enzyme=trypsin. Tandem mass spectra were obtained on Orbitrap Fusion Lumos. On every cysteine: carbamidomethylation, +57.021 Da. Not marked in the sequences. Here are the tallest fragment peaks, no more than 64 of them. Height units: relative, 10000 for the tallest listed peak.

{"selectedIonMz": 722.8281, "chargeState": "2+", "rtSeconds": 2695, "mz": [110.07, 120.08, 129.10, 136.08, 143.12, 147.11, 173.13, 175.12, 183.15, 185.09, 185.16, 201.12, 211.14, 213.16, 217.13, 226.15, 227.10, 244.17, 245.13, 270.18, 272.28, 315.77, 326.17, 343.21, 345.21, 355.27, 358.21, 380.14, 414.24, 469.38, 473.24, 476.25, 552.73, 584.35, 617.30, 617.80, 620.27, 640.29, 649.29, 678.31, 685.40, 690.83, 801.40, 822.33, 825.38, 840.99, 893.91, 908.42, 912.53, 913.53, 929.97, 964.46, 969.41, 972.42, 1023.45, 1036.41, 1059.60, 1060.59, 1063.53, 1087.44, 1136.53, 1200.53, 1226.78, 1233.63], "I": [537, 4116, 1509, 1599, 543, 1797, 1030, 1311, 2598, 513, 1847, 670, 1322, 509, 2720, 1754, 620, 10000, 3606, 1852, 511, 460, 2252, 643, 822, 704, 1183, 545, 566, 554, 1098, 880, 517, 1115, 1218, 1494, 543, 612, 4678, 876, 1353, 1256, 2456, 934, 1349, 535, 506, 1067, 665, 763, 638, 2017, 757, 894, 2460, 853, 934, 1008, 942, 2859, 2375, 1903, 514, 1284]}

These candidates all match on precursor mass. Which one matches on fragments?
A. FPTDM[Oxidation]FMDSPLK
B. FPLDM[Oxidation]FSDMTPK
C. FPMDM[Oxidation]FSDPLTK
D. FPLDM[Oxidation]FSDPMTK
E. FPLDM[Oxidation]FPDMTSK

The answer is FPLDM[Oxidation]FSDMTPK, option B.

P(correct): 0.99
Assigned peaks:
244.17 y2
649.29 y11++
120.08 F immonium
245.13 b2
1087.44 y9
217.13 a2
183.15 int(PL-CO)
1023.45 y9-CH4SO
1136.53 y10-CH4SO
326.17 int(PLD)
1200.53 y10
147.11 y1
226.15 y2-H2O
129.10 y1-H2O
617.80 y11-CH4SO++ isotope
825.38 y7
211.14 int(PL)
690.83 parent-CH4SO++
617.30 y11-CH4SO++
358.21 b3
473.24 b4
908.42 y8-CH4SO
972.42 y8
476.25 y4
678.31 y6
345.21 y3
969.41 b8
640.29 y11-H2O++
620.27 b5
Likely co-fragmented peptide: LVGLVYPDLEEAK/2 at m/z 723.40, with b2 213.16, b3 270.18, y7 801.40, y8 964.46, y9 1063.53, y11 1233.63